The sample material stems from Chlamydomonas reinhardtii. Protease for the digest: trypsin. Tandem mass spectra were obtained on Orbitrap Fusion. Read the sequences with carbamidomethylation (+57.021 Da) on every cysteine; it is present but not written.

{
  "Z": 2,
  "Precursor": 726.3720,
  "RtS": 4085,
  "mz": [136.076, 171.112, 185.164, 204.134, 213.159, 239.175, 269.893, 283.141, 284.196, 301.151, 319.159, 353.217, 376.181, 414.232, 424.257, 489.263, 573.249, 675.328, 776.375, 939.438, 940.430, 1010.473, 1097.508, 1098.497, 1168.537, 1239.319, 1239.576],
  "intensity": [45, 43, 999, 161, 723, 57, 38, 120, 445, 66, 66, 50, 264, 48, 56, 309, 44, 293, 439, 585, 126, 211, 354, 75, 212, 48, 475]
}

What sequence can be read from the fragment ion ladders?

Precursor m/z 726.3720 at 2+ works out to 1450.729 Da neutral mass.

y-ion series, C-terminus onward, starting at 19.018 (water plus a proton):
y2 204.134: +185.116 = a mass that would fit G + K
y3 319.159: +115.025 = D
y4 376.181: +57.022 = G
y5 489.263: +113.082 = L/I
y ion 675.328: +186.065 = a mass that would fit W, or A + D, or E + G
y ion 776.375: +101.047 = T
y ion 939.438: +163.063 = Y
y ion 1010.473: +71.035 = A
y ion 1097.508: +87.035 = S
y ion 1168.537: +71.029 = A
y ion 1239.576: +71.039 = A
Delta mass, final y ion to intact peptide (MH+): 212.16 = a mass that would fit L/I + V

The b ions, taken from the N-terminus, build up from a proton (1.007):
b2 213.159: +212.152 = a mass that would fit L/I + V
b3 284.196: +71.037 = A

Sequence with mass gaps: {212.152}AASAYT{186.065}LGD{185.116}. Any L could be I.

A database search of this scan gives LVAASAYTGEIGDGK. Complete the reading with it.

The gap of 212.152 is LV, calculated 212.152.
The gap of 186.065 is GE, calculated 186.064.
The gap of 185.116 is GK, calculated 185.116.
Whole peptide: calculated 1450.730 Da, measured 1450.729.

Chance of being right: 99%
Labelled peaks: y_2 (204.134), y_3 (319.159), y_4 (376.181), y_5 (489.263), y_7 (675.328), y_8 (776.375), y_9 (939.438), y_10 (1010.473), y_11 (1097.508), y_12 (1168.537), y_13 (1239.576), b_2 (213.159), b_3 (284.196), y_3-H2O (301.151), b_5-H2O (424.257), a_2 (185.164), int VA (171.112), Y immonium (136.076)